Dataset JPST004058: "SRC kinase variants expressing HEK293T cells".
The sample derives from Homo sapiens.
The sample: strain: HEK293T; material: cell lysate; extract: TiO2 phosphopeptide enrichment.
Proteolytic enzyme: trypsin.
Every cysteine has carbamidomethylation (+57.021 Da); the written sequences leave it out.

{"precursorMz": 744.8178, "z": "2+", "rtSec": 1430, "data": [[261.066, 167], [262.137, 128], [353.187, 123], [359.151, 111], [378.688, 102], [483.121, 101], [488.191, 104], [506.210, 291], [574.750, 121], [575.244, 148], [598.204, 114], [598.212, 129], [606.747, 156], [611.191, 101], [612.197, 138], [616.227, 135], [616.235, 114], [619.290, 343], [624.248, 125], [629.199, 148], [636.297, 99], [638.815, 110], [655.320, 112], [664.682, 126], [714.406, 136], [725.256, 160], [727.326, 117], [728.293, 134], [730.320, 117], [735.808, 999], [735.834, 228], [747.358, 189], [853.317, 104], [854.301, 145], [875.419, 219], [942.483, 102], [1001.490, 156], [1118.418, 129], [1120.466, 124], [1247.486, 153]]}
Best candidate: QLEY[Phospho]QQLEDDK
ID confidence: confident
Formula: C60H94N15O27P
Precursor error: +2.0 ppm
Explained intensity: 51%
Backbone bonds with an ion: 6 of 10
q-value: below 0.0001
Species: Homo sapiens
Neutral mass: 1487.621 Da
Order taken from the database: Q1-L2, E3-Y4, E8-D9, D10-K11
Matched peaks: 262.137 [y2 +DK]; 506.210 [y4 +ED]; 619.290 [y5 +L]; 747.358 [y6 +Q]; 875.419 [y7 +Q]; 1247.486 [y9 +EY[Phospho]]; 624.248 [y9^2]; 359.151 [y3-H2O]; 488.191 [y4-H2O]; 730.320 [y6-NH3]; 353.187 [b3-H2O]; 725.256 [b5-NH3]; 853.317 [b6-NH3]; 735.808 [p-H2O^2]; 629.199 [int EY[Phospho]QQ]